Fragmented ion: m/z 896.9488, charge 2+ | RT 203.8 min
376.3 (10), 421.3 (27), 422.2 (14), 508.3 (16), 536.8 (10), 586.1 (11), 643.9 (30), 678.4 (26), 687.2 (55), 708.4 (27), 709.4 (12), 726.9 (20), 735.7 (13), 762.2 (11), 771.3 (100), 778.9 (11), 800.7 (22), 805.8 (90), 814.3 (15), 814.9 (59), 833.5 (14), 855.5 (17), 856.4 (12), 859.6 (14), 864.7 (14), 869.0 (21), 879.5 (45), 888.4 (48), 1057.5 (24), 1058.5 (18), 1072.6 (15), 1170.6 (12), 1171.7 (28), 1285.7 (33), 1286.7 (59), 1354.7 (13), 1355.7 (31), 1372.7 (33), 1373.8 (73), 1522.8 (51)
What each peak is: 771.3 b12 2+, 687.2 b10 2+, 1522.8 b12-H2O, 888.4 p-H2O 2+, 1285.7 b9, 1372.7 b10, 708.4 b4, 421.3 y4, 1057.5 b7, 1058.5 b7 13C, 855.5 b5, 508.3 y5, 833.5 y8-H2O, 1354.7 b10-H2O, 735.7 b11 2+, 1170.6 b8, 709.4 b4 13C, 586.1 b8 2+
Possible peptides:
1) (+229.16)-IEHVFSDLDSPASF | 99%
PTMs: a TMT 6/10/11-plex tag on the N-terminus
Theoretical neutral mass: 1791.8882 Da
Error: -2.9 ppm
Explained intensity: 45%
Cleavages seen: 8 of 13
Species: Rattus norvegicus
Observed mass: 1791.883 Da

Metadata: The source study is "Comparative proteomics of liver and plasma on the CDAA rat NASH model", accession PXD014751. Source species: Rattus norvegicus. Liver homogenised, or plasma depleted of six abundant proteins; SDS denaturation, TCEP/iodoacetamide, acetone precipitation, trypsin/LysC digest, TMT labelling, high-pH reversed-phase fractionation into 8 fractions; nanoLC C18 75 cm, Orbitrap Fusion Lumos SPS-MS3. Conditions of this sample: strain: Han Wistar (RjHan:WI); time: 12 weeks on diet; diet: CDAA and CSAA animals mixed in one TMT plex. Protease for the digest: trypsin. MS/MS on Orbitrap Fusion Lumos, fragmentation by CID. The fragment scans are low resolution (about ±0.5 m/z).